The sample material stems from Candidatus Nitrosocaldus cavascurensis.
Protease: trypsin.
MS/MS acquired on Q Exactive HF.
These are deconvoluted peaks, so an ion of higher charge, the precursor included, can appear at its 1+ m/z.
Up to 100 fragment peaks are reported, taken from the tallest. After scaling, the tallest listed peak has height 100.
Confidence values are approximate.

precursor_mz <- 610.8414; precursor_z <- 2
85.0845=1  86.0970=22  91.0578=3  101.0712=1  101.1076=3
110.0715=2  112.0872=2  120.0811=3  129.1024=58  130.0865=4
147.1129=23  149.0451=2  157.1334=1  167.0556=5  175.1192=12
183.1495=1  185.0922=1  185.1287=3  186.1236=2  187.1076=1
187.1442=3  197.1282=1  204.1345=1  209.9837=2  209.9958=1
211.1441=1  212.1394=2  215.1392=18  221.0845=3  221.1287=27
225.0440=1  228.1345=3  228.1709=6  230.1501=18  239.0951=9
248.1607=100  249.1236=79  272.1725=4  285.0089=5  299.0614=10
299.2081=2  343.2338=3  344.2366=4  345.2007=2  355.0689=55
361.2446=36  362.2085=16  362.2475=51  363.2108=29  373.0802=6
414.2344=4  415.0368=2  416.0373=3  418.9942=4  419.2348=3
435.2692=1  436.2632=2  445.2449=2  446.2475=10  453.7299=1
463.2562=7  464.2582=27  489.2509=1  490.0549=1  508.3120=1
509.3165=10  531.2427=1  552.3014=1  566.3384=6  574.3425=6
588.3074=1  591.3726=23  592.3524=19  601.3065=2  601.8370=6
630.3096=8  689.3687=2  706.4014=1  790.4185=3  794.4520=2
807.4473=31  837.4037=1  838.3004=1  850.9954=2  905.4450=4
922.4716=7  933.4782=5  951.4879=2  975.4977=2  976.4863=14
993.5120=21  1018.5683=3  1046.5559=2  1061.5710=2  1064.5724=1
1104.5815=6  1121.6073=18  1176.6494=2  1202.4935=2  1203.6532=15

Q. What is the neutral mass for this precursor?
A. The calculation (m/z − 1.00728) × 2 returns 1219.668 Da.

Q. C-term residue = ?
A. R (arginine).

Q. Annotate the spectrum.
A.
  86.0970 immonium L/I
  101.1076 immonium K
  112.0872 immonium R-17
  120.0811 immonium F
  175.1192 y1
  211.1441 b2-17
  228.1709 b2
  299.2081 b3
  414.2344 b4
  552.3014 y9-18^2+
  574.3425 y4-17
  591.3726 y4
  601.8370 parent-18^2+
  630.3096 b6
  689.3687 y5-17
  706.4014 y5
  790.4185 y6-17
  807.4473 y6
  905.4450 y7-17
  922.4716 y7
  933.4782 b8
  975.4977 y8-18
  976.4863 y8-17
  993.5120 y8
  1018.5683 a9
  1046.5559 b9
  1104.5815 y9-17
  1121.6073 y9

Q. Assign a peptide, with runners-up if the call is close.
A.
#1 VKADTDFRIR	0.99